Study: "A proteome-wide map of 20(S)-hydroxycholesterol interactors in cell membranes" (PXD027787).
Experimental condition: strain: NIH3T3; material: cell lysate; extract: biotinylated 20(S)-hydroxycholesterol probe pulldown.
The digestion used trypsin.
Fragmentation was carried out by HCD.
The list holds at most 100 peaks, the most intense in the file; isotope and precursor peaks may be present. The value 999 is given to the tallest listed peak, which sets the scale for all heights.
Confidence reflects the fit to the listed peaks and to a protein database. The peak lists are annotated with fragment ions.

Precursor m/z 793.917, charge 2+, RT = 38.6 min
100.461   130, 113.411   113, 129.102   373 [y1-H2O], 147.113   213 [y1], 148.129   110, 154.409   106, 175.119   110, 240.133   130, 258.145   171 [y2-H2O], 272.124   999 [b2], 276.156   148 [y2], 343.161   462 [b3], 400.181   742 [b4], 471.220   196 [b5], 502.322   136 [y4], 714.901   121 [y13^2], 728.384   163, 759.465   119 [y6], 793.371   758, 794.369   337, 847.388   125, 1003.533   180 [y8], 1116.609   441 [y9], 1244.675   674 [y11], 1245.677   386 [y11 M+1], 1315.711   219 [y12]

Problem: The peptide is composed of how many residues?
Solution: It contains 14 residues.

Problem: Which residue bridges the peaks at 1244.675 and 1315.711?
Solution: A residue mass of 71.037, that of alanine (A), matches the observed gap of 71.036.

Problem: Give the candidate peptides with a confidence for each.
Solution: {"(carb)-DLAGALDEKELIEK": "fairly high"}